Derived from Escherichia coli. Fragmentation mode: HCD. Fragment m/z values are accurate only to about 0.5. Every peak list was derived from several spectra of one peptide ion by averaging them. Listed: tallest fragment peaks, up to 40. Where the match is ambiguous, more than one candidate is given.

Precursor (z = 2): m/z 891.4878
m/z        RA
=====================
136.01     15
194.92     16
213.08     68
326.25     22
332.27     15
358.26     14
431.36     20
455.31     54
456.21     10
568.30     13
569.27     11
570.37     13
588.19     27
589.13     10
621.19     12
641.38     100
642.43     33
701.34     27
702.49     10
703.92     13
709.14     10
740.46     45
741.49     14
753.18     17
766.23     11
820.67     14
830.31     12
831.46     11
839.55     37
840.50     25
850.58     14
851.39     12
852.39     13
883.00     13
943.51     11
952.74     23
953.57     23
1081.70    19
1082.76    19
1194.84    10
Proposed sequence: Q[-17.0265]TYPDLEIVVPLVNAK (high, 99%)
Mods: cyclisation to pyroglutamate on Q1
Calculated mass: 1780.9611 Da
From protein: Lipid-A-disaccharide synthase (lpxB, P10441)
Organism: Escherichia coli
Residues the ladder does not order: Q1-T2, P4-D5, P11-L12, N14-K16
Assignments: [(332.27, "y3"), (431.36, "y4"), (641.38, "y6"), (740.46, "y7"), (839.55, "y8"), (952.74, "y9"), (1081.70, "y10"), (1194.84, "y11"), (703.92, "y13++"), (213.08, "b2"), (588.19, "b5"), (701.34, "b6"), (830.31, "b7"), (943.51, "b8"), (358.26, "b3-H2O"), (455.31, "b4-H2O"), (570.37, "b5-H2O"), (136.01, "Y immonium"), (589.13, "b5 13C"), (642.43, "y6 13C"), (702.49, "b6 13C"), (741.49, "y7 13C"), (840.50, "y8 13C")]